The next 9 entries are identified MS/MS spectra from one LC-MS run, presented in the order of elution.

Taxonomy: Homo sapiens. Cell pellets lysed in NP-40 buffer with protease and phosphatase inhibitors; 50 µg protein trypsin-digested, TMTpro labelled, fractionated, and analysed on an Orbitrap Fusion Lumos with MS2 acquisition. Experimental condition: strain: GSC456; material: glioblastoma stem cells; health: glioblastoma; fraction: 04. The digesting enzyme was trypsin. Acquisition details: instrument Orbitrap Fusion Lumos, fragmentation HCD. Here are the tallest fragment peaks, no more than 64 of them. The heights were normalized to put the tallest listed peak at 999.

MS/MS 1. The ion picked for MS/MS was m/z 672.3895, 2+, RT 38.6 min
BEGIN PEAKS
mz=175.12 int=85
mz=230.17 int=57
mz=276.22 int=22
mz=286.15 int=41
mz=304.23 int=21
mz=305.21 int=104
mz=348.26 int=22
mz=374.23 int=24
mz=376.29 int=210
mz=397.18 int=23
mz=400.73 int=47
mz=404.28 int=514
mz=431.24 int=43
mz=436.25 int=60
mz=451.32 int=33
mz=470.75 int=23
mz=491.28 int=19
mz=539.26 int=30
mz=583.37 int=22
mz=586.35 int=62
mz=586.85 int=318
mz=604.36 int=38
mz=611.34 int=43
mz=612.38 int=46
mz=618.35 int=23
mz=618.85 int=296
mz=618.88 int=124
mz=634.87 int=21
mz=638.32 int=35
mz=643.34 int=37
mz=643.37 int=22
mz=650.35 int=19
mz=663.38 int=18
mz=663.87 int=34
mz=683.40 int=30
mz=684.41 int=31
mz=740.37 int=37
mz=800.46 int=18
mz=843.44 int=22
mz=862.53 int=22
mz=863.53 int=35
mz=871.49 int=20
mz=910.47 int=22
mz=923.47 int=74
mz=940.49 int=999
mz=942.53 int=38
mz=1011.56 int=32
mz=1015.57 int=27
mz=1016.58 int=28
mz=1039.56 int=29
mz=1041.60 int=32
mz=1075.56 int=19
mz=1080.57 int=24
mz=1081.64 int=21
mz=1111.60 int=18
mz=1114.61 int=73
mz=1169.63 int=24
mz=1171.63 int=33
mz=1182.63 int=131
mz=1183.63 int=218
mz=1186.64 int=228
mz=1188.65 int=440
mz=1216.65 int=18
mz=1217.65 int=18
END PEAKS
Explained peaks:
175.12  y1
843.44  y8
940.49  y9
470.75  y9 2+
404.28  b1
800.46  b5
871.49  b6
942.53  b7
1041.60  b8
286.15  y2-NH3
923.47  y9-NH3
376.29  a1
663.38  prec-H2O 2+
663.87  prec-NH3 2+
397.18  int. PGNQ
539.26  int. PGNQAA
305.21  tag ion
Match: (tmtpro)-VPGNQAAVQR [0.99]
PTMs: a TMTpro tag on the N-terminus; Mass error: +0.2 ppm; Intensity explained: 43%

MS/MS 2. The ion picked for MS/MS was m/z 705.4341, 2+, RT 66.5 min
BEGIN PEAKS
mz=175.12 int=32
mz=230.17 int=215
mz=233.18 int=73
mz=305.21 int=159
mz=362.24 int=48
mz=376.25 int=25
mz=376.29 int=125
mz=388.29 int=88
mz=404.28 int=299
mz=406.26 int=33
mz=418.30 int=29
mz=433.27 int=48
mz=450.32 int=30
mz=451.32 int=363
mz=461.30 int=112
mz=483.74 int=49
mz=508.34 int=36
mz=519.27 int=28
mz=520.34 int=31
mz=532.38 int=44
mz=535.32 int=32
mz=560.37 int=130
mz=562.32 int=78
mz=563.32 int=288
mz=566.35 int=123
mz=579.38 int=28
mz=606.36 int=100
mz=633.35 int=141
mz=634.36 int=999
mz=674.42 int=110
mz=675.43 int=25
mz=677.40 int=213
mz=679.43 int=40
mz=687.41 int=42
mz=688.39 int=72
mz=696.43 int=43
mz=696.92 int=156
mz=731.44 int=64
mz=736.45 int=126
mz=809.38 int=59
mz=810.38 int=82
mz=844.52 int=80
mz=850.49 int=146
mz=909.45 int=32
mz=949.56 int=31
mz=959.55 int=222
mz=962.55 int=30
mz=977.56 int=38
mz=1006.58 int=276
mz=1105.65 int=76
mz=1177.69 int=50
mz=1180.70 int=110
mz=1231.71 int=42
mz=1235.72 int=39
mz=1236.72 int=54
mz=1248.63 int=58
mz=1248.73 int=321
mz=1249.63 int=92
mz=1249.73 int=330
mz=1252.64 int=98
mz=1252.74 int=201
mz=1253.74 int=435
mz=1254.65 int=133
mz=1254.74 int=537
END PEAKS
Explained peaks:
451.32  y1
566.35  y2
679.43  y3
736.45  y4
850.49  y5
949.56  y6
1006.58  y7
404.28  b1
461.30  b2
560.37  b3
674.42  b4
731.44  b5
844.52  b6
959.55  b7
376.29  a1
532.38  a3
696.43  prec-H2O 2+
696.92  prec-NH3 2+
305.21  tag ion
Match: (tmtpro)-VGVNGLDK(tmtpro) [0.99]
PTMs: a TMTpro tag on the N-terminus and a TMTpro tag on K8; Mass error: +0.1 ppm; Intensity explained: 32%

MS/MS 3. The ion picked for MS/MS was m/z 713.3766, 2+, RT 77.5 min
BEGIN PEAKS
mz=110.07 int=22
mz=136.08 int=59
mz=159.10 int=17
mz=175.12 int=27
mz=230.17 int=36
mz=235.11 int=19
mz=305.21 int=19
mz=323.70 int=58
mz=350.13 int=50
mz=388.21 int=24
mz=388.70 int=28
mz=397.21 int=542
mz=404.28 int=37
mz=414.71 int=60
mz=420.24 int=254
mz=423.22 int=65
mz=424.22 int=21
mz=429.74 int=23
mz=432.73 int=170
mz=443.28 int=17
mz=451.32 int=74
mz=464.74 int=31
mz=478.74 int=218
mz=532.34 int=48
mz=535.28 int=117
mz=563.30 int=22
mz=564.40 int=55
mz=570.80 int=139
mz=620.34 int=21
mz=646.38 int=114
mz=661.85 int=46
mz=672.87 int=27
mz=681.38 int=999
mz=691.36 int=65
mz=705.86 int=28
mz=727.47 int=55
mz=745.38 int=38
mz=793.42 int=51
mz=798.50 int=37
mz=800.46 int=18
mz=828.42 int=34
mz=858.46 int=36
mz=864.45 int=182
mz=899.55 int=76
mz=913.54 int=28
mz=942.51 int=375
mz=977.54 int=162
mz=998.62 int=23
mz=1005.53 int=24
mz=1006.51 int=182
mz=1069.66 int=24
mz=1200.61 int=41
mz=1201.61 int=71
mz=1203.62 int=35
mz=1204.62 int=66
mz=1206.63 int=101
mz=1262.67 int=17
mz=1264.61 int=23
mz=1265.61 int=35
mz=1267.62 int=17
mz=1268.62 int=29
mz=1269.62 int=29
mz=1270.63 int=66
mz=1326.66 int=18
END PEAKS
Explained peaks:
175.12  y1
681.38  y5
1006.51  y8
420.24  b1
745.38  b4
858.46  b5
1005.53  b6
942.51  y8-CH4SO
977.54  a6
305.21  tag ion
Match: (tmtpro)-DPNNLFM(ox)VR [0.95]
PTMs: a TMTpro tag on the N-terminus and oxidation on M7; Mass error: -1.4 ppm; Intensity explained: 39%

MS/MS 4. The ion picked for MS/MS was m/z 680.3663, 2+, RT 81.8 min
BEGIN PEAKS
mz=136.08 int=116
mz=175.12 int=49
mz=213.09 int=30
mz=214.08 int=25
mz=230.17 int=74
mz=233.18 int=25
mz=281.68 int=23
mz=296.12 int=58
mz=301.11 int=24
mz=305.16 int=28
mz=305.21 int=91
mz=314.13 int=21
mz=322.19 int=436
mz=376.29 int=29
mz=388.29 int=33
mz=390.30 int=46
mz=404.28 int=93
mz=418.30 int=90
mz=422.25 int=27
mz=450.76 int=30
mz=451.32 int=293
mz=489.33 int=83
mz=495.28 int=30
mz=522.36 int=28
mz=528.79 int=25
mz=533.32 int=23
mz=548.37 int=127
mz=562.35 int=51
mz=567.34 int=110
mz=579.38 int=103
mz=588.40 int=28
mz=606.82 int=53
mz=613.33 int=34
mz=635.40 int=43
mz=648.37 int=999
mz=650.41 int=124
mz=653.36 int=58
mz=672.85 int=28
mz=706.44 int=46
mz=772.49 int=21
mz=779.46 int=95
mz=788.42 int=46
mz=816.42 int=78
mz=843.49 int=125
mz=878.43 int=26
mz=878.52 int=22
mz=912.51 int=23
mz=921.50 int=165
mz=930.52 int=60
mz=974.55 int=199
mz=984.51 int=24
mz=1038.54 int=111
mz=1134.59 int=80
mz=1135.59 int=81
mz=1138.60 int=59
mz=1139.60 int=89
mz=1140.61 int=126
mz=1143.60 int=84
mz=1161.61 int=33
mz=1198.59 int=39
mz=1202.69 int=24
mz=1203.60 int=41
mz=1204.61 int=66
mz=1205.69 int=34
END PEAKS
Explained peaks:
175.12  y1
322.19  y2
418.30  b1
1038.54  b7
305.16  y2-NH3
878.43  y8-CH4SO
772.49  b5-CH4SO
974.55  b7-CH4SO
390.30  a1
648.37  prec-CH4SO 2+
305.21  tag ion
Match: (tmtpro)-LM(ox)ASLSDFR [0.90]
PTMs: a TMTpro tag on the N-terminus and oxidation on M2; Mass error: -0.6 ppm; Intensity explained: 39%

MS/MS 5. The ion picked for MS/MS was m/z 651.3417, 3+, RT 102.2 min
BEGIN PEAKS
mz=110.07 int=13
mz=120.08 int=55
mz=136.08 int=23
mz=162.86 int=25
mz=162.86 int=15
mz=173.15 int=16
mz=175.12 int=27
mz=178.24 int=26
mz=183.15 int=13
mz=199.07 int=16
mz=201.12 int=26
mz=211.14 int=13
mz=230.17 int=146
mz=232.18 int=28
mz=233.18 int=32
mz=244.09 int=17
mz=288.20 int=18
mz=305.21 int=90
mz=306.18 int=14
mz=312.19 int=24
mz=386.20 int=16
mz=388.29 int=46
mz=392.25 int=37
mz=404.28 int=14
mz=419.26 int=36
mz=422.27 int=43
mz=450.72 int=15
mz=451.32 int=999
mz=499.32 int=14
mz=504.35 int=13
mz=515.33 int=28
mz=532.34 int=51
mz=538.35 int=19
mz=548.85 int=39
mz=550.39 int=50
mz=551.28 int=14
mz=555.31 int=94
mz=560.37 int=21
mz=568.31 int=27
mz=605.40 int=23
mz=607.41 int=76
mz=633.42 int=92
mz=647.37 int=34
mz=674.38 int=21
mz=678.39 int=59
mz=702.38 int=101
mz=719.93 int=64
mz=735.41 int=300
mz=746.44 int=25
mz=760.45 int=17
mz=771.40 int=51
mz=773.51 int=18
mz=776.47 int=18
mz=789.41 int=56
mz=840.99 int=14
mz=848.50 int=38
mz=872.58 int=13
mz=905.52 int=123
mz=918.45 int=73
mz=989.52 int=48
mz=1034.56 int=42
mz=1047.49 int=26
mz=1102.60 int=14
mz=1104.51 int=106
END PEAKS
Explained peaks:
175.12  y1
288.20  y2
515.33  y4
678.39  y5
735.41  y6
848.50  y7
905.52  y8
1034.56  y9
392.25  b1
555.31  b2
702.38  b3
789.41  b4
918.45  b5
1047.49  b6
1104.51  b7
771.40  b4-H2O
674.38  a3
120.08  Imm-F
136.08  Imm-Y
305.21  tag ion
Match: (tmtpro)-SYFSEEGIGYNIIR [0.99]
PTMs: a TMTpro tag on the N-terminus; Mass error: +1.1 ppm; Intensity explained: 37%

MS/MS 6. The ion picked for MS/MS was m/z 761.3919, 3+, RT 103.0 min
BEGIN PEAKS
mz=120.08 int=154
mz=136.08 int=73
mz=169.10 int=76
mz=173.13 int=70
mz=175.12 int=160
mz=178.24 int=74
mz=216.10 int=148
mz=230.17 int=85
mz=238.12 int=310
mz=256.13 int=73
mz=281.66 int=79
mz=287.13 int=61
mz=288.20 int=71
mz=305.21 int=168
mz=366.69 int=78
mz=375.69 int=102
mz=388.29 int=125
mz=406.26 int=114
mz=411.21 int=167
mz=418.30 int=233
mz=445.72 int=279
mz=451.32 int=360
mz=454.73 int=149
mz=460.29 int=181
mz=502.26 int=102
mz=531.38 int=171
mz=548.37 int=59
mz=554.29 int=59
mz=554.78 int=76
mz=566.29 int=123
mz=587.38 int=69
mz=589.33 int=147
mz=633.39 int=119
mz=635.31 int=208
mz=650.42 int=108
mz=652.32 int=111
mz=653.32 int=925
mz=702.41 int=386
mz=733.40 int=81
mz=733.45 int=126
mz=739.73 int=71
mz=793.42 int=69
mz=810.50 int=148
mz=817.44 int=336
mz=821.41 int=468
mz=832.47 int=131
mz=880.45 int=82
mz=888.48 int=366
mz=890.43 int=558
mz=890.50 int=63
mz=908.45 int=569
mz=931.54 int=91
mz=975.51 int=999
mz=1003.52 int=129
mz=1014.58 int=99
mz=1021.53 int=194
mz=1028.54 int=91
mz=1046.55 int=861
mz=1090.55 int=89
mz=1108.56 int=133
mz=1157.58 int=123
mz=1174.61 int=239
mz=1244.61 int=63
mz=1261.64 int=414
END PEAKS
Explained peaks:
175.12  y1
288.20  y2
460.29  y4
589.33  y5
702.41  y6
817.44  y7
888.48  y8
975.51  y9
1046.55  y10
1174.61  y11
1261.64  y12
406.26  b1
566.29  b2
653.32  b3
821.41  b5
908.45  b6
1021.53  b7
1108.56  b8
1028.54  y10-H2O
1157.58  y11-NH3
1244.61  y12-NH3
635.31  b3-H2O
890.43  b6-H2O
1003.52  b7-H2O
1090.55  b8-H2O
793.42  a5
880.45  a6
169.10  int. PA
216.10  int. SQ
238.12  int. SPA-H2O
256.13  int. SPA
287.13  int. SQA
305.21  tag ion
Match: (tmtpro)-TC(cam)SPASLSQASADLEATLR [0.99]
PTMs: a TMTpro tag on the N-terminus and carbamidomethylation on C2; Mass error: -0.3 ppm; Intensity explained: 71%

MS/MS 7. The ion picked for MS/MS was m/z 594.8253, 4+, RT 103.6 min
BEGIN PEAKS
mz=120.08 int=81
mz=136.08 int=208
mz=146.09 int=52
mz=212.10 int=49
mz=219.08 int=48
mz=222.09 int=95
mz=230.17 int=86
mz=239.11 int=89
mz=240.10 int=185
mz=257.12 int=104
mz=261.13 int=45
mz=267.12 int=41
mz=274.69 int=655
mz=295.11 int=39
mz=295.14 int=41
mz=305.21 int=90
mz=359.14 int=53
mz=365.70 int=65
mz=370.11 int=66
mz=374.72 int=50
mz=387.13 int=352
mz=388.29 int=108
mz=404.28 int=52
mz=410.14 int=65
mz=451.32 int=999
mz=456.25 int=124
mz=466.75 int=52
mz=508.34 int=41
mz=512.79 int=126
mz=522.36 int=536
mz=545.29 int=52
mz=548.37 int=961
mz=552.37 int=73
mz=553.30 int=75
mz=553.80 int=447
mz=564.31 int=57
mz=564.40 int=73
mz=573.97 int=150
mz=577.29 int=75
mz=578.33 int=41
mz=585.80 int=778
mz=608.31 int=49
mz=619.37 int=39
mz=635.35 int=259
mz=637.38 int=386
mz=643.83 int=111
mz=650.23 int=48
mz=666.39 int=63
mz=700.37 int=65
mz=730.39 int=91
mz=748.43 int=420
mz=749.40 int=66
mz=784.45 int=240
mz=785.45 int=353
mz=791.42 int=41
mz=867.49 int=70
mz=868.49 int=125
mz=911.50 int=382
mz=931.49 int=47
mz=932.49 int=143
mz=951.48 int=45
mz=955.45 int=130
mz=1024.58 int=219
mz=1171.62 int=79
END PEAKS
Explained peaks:
451.32  y1
548.37  y2
274.69  y2 2+
404.28  b1
564.31  b2
635.35  b3
748.43  b4
911.50  b5
1024.58  b6
1171.62  b7
136.08  Imm-Y
305.21  tag ion
Match: (tmtpro)-VC(cam)ALYIM(ox)AGTVDDVPK(tmtpro) [0.99]
PTMs: a TMTpro tag on the N-terminus, carbamidomethylation on C2, oxidation on M7 and a TMTpro tag on K16; Mass error: -0.2 ppm; Intensity explained: 40%

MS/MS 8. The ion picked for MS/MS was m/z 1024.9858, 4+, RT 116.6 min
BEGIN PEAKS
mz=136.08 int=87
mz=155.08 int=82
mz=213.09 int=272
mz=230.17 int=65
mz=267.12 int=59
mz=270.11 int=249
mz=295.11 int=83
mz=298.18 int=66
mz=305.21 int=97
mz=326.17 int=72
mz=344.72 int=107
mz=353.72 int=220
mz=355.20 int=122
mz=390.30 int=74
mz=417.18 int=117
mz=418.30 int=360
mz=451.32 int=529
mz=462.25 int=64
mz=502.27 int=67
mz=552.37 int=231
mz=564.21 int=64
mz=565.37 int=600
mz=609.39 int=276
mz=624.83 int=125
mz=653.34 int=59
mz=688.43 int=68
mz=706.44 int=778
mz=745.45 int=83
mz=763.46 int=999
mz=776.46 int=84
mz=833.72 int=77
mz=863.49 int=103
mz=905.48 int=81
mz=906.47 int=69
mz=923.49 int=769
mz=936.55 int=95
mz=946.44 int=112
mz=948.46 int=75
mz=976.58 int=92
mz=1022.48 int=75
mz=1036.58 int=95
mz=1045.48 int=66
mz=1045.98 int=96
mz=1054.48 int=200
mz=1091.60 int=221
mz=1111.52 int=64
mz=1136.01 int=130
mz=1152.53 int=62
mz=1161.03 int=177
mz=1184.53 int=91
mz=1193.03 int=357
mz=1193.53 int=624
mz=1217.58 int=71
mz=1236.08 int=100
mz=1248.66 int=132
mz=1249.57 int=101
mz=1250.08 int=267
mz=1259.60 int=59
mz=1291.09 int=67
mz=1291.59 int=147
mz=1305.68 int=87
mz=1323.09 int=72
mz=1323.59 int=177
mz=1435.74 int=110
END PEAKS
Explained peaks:
451.32  y1
552.37  y2
609.39  y3
706.44  y4
353.72  y4 2+
763.46  y5
923.49  y6
462.25  y6 2+
1036.58  y7
1248.66  y9
624.83  y9 2+
1305.68  y10
653.34  y10 2+
1161.03  y18 2+
418.30  b1
565.37  b2
776.46  b4
863.49  b5
976.58  b6
1091.60  b7
1435.74  b10
946.44  b14 2+
1054.48  b16 2+
1136.01  b17 2+
1193.03  b18 2+
1249.57  b19 2+
1323.09  b20 2+
688.43  y4-H2O
344.72  y4-H2O 2+
745.45  y5-H2O
905.48  y6-H2O
906.47  y6-NH3
1152.53  y18-NH3 2+
1045.48  b16-H2O 2+
1045.98  b16-NH3 2+
1184.53  b18-NH3 2+
390.30  a1
155.08  int. GP
213.09  int. PD
267.12  int. M(ox)F-CO
270.11  int. GPD
295.11  int. M(ox)F
326.17  int. PDI
417.18  int. FGPD
136.08  Imm-Y
305.21  tag ion
1193.53  b18 2+ 13C
1250.08  b19 2+ 13C
1323.59  b20 2+ 13C
Match: (tmtpro)-LFPNSLDQTDM(ox)HGDSEYNIM(ox)FGPDIC(cam)GPGTK(tmtpro) [0.99]
PTMs: a TMTpro tag on the N-terminus, oxidation on M11, oxidation on M20, carbamidomethylation on C26 and a TMTpro tag on K31; Mass error: -0.2 ppm; Intensity explained: 89%

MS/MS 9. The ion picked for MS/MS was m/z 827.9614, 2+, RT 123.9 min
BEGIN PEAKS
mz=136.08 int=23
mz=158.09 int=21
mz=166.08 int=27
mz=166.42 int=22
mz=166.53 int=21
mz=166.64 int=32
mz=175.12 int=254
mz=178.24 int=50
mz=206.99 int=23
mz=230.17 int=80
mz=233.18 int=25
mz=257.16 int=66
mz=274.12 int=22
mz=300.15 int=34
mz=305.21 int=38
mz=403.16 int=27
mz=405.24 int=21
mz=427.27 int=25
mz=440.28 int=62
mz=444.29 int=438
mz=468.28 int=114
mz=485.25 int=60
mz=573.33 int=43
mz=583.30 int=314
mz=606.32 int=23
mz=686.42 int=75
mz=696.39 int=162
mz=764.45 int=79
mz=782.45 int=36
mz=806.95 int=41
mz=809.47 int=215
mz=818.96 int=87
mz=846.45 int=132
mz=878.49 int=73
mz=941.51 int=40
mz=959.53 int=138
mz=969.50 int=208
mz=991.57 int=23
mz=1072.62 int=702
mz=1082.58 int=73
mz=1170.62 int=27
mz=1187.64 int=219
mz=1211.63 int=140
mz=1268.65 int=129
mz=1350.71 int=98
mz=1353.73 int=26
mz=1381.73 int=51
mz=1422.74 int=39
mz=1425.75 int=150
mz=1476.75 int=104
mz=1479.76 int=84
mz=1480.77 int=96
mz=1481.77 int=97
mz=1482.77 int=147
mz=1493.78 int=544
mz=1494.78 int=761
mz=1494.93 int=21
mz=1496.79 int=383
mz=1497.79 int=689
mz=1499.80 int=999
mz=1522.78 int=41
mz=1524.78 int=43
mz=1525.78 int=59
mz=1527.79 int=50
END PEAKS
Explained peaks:
175.12  y1
444.29  y4
573.33  y5
686.42  y6
846.45  y7
959.53  y8
1072.62  y9
1187.64  y10
468.28  b1
583.30  b2
696.39  b3
809.47  b4
969.50  b5
1082.58  b6
1211.63  b7
1268.65  b8
1381.73  b9
158.09  y1-NH3
257.16  y2-NH3
427.27  y4-NH3
1170.62  y10-NH3
440.28  a1
941.51  a5
818.96  prec-H2O 2+
274.12  int. LC(cam)
300.15  int. LEG
403.16  int. C(cam)LE
136.08  Imm-Y
305.21  tag ion
Match: (tmtpro)-YDLLC(cam)LEGLVR [0.99]
PTMs: a TMTpro tag on the N-terminus and carbamidomethylation on C5; Mass error: -0.1 ppm; Intensity explained: 43%